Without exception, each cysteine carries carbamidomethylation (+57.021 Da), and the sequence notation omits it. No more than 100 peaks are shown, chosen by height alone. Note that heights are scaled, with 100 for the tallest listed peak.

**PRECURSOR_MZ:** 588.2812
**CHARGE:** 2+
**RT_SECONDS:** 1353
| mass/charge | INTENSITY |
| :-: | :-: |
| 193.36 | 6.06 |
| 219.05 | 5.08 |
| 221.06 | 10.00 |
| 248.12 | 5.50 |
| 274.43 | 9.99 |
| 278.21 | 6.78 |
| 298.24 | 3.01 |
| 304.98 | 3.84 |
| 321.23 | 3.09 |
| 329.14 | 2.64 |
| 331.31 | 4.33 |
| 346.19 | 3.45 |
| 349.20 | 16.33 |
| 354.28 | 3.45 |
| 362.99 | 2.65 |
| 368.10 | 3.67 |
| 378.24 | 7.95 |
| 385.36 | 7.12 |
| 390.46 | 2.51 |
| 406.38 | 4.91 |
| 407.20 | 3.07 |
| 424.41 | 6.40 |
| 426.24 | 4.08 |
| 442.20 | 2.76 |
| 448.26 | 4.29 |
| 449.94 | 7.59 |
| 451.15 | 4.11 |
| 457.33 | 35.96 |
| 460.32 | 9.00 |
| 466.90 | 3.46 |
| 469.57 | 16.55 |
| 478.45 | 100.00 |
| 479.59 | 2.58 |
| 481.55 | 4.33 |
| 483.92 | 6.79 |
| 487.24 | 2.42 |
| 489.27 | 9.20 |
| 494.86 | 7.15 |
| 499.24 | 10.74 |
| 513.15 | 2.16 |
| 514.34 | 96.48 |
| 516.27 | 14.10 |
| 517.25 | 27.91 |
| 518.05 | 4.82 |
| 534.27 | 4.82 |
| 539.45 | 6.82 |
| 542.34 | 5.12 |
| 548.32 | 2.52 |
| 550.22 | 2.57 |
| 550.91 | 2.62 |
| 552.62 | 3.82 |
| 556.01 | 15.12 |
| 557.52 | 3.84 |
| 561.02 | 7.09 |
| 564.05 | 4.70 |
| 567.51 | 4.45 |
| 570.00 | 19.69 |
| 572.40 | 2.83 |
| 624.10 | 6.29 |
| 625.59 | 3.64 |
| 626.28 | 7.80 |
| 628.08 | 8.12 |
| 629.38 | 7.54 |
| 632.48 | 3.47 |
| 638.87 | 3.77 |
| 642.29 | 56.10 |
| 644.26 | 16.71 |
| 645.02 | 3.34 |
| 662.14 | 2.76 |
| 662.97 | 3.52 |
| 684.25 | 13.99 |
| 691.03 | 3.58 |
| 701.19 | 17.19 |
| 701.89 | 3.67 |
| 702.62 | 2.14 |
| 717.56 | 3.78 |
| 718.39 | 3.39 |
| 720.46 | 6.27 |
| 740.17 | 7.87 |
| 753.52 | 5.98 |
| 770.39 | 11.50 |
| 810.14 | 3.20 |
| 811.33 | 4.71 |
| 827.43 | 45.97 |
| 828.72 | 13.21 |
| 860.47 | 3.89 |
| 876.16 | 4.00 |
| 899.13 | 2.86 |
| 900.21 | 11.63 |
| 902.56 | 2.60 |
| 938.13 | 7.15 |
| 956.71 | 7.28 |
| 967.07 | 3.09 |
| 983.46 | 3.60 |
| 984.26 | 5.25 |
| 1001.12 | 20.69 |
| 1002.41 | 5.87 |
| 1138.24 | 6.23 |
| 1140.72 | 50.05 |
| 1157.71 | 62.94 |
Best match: GYGAGQQGPGQR - 99%
Mods: none
Chemical formula: C48H74N18O17
Calculated monoisotopic mass: 1174.5479 Da
Matched intensity: 44%
Backbone bonds with an ion: 7 of 11
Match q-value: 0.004
Specificity: one end was not made by the enzyme
Order not shown by the fragments: G1-Y2, P9-R12
Labelled peaks: 457.33 = y4, 514.34 = y5, 642.29 = y6, 770.39 = y7, 827.43 = y8, 478.45 = y10^2, 221.06 = b2, 278.21 = b3, 349.20 = b4, 534.27 = b6, 516.27 = b6-18, 517.25 = b6-17, 644.26 = b7-18, 983.46 = b11-18, 321.23 = a4, 378.24 = a5, 518.05 = b6-17 M+1

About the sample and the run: Organism(s): Nephila pilipes. Conditions of this sample: material: dragline silk. The proteins underwent trypsin digestion. Instrument | LTQ Orbitrap. The fragment scans are low resolution (about ±0.5 m/z).